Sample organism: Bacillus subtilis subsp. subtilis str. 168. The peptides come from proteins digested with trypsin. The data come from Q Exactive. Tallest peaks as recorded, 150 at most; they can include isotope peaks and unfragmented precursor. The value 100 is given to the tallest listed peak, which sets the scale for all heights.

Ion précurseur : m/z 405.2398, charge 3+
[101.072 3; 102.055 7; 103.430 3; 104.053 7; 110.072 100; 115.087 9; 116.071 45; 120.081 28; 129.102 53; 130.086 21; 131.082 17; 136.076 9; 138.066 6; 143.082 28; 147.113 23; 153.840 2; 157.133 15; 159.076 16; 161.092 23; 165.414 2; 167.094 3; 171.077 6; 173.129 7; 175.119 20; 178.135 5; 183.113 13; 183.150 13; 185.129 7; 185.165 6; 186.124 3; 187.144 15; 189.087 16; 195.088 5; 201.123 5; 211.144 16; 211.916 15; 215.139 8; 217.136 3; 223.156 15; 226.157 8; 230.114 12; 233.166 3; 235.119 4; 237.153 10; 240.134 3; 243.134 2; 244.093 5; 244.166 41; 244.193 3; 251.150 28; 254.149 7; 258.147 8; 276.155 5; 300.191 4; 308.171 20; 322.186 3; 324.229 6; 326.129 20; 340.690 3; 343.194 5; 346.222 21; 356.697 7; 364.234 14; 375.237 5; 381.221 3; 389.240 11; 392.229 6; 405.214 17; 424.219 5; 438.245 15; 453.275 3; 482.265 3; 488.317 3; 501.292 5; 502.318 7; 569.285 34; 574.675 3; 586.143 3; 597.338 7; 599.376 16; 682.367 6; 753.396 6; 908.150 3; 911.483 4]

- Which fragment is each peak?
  [(102.055, "imm E"), (110.072, "imm H"), (129.102, "y(1)-H2O"), (130.086, "y(1)-NH3"), (147.113, "y(1)"), (223.156, "a(2)"), (251.150, "b(2)"), (258.147, "y(2)-H2O"), (276.155, "y(2)"), (300.191, "y(5)++"), (308.171, "b(5)++"), (324.229, "PLL internal"), (346.222, "b(3)-H2O"), (356.697, "b(6)++"), (364.234, "b(3)"), (389.240, "y(3)"), (501.292, "b(4)"), (502.318, "y(4)"), (599.376, "y(5)")]

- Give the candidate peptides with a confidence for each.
  1. HILHNPLLEK - 0.99

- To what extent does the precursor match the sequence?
  The theoretical m/z is 405.2399, which gives an error of -0.3 ppm.

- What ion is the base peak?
  mz=110.072; ion=imm H; description=the immonium ion of histidine

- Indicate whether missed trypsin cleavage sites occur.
  Zero.

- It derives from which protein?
  Cystathionine beta-lyase PatB (patB, Q08432), residues 132 to 141.